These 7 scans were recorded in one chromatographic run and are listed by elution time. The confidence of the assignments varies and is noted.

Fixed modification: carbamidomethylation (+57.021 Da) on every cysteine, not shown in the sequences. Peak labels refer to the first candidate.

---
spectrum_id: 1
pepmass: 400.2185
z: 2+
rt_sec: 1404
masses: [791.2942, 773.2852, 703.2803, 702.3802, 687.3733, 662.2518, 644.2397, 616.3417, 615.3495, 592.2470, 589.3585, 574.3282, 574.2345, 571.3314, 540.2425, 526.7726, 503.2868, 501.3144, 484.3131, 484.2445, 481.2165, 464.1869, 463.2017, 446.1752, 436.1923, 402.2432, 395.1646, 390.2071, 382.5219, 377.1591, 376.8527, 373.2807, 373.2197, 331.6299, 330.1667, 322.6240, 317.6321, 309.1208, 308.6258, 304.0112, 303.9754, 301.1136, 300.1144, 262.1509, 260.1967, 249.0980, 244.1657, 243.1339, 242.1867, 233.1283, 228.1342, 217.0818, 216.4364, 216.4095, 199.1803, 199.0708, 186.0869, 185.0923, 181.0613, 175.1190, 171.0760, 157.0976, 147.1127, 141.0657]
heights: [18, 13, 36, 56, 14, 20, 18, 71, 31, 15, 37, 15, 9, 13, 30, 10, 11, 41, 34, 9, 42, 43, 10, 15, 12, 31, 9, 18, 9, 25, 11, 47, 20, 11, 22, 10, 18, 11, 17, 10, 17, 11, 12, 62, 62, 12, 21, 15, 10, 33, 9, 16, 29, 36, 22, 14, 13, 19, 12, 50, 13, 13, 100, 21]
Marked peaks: none made
Peptide: none found
Neutral mass: 798.422 Da

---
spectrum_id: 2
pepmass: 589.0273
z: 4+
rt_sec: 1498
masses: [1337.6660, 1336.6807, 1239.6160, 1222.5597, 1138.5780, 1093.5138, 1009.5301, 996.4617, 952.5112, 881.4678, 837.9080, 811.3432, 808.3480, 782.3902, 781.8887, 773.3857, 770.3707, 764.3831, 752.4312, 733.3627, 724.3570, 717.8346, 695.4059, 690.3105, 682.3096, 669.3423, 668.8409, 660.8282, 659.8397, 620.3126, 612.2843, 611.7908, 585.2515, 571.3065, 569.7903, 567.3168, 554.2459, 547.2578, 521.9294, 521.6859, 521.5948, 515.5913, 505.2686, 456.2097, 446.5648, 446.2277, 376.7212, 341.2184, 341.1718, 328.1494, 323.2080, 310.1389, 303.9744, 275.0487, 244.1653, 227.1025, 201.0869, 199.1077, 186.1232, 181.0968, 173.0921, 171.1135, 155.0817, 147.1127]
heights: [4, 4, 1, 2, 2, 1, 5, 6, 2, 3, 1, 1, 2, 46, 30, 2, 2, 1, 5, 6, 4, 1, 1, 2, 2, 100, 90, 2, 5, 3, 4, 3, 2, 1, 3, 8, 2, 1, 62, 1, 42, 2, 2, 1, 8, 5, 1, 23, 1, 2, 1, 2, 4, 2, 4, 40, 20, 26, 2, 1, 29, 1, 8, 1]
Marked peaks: none made
Peptide: none found
Neutral mass: 2352.080 Da
Seems to contain ions of: AEPEPTEGAEGKPEPPK (3+, m/z 588.29): y1 = 147.11, b2 = 201.09, y2 = 244.17, y3 = 341.22, y5 = 567.32, y6 = 695.41, y7 = 752.43, b8 = 811.34, y8 = 881.47, y9 = 952.51, y10 = 1009.53, y11 = 1138.58, y12 = 1239.62, y13 = 1336.68

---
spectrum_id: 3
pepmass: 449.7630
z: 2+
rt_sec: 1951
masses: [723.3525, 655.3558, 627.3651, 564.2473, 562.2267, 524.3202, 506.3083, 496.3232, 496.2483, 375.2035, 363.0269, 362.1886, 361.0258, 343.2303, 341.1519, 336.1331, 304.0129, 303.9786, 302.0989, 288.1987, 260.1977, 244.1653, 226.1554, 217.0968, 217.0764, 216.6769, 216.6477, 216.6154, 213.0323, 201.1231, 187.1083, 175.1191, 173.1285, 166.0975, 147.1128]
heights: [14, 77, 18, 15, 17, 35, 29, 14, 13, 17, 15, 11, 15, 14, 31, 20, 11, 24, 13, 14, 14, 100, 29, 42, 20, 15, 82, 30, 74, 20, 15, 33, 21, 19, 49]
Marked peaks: none made
Peptide: no peptide assigned
Neutral mass: 897.511 Da

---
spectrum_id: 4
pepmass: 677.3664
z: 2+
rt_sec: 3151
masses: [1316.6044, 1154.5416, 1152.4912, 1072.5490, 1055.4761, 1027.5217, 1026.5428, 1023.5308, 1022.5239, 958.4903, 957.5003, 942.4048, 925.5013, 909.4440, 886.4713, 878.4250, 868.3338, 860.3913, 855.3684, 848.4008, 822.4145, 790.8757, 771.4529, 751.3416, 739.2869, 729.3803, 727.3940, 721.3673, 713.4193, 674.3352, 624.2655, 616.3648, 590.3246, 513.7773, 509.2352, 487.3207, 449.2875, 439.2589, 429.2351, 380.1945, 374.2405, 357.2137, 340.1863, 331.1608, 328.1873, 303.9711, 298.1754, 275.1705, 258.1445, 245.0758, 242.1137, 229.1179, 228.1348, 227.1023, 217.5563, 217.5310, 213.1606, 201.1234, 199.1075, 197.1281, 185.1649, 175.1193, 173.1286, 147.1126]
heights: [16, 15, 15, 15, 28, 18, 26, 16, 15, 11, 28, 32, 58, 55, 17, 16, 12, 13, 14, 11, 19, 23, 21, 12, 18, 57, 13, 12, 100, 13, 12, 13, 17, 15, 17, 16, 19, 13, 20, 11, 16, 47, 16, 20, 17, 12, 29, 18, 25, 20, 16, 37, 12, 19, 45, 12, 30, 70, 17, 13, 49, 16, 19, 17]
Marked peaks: y1 = 147.11, a2 = 201.12, b2 = 229.12, int(VTP) = 298.18, b3 = 328.19, y3-H2O = 357.21, b4 = 429.24, y9^2+ = 513.78, y6 = 729.38, y8 = 925.50, y9 = 1026.54
Peptide: DIVTPVPQEEVK
Confidence: medium
Neutral mass: 1352.718 Da
Probable second peptide in the scan: VLVHPPQDGEDEPELVQK (3+, m/z 677.01): b2 = 213.16, y2 = 275.17, y3 = 374.24, b4 = 449.29, y4 = 487.32, y5 = 616.36, y6 = 713.42, b7 = 771.45, b10 = 1072.55

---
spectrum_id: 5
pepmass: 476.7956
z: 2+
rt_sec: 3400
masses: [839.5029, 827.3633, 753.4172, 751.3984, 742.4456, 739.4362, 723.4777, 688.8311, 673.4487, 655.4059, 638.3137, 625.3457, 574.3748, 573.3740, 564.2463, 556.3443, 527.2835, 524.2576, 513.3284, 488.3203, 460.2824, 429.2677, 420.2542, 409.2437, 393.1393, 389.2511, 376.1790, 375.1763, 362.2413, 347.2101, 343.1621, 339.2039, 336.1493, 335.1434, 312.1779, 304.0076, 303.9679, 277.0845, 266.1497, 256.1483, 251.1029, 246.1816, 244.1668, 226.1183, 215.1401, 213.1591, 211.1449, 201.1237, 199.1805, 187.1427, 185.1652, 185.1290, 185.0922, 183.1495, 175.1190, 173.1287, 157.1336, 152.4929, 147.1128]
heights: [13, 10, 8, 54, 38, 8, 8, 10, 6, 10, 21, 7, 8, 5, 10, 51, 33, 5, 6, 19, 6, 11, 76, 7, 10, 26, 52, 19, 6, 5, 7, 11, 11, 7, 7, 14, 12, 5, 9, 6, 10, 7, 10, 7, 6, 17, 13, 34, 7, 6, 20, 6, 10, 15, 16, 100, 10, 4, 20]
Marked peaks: y1 = 147.11, a2 = 183.15, y2-NH3 = 201.12, b2 = 211.14, int(PQI) = 339.20, y8^2+ = 420.25, y5 = 556.34, y6 = 655.41, y7 = 742.45, y8 = 839.50
Peptide: LPSVPQIAK
Confidence: fairly high
Chemical formula: C44H77N11O12
Bond coverage: 5 of 8
Neutral mass: 951.577 Da

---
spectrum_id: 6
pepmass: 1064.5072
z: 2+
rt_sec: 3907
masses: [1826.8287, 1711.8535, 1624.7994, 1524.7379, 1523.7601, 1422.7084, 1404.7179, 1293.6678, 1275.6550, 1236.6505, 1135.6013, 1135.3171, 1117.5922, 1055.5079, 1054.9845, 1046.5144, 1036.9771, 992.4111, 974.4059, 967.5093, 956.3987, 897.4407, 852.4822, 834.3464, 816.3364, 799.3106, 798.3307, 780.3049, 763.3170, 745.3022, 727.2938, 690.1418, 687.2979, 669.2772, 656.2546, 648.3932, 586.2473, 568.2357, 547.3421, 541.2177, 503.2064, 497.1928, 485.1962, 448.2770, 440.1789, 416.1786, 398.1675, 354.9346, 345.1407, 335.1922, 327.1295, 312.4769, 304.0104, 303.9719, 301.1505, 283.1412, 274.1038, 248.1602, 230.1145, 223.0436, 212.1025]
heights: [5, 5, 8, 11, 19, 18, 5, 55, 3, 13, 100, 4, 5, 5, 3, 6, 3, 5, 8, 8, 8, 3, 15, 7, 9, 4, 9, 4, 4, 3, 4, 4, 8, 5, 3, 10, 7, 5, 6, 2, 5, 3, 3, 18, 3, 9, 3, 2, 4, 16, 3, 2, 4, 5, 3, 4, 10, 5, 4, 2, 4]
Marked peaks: none made
Peptide: no reliable match
Neutral mass: 2127.000 Da

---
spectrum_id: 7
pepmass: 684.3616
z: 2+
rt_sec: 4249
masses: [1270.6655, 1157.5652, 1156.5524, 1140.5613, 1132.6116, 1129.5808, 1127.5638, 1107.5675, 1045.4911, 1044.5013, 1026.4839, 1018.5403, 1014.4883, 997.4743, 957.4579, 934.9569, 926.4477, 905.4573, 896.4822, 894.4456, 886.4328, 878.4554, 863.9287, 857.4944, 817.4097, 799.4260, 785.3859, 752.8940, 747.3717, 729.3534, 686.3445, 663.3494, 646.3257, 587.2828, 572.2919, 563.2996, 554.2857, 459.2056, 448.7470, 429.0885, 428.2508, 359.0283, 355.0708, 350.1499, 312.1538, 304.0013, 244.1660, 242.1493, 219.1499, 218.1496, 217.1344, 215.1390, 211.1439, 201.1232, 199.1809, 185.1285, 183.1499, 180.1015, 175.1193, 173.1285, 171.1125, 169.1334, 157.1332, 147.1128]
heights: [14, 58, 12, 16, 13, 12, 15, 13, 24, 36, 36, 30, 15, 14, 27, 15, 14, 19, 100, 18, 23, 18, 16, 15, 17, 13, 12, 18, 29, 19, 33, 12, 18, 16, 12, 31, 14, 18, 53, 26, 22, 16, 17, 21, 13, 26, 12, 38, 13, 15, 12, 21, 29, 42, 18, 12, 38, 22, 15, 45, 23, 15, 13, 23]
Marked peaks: none made
Peptide: unknown
Neutral mass: 1366.709 Da

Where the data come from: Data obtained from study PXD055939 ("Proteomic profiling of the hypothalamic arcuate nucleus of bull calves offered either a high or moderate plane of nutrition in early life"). Origin (species): Bos taurus. The study asks how a high versus moderate plane of nutrition from 2 to 12 weeks of age affects the proteome of the hypothalamic arcuate nucleus in dairy bull calves, in the context of earlier reproductive development. Arcuate nucleus tissue was collected at 12 weeks of age from calves in both diet groups and analysed by label-free proteomics, alongside miRNA and mRNA sequencing. Cleavage enzyme: trypsin. MS/MS on Q Exactive HF, fragmentation by HCD.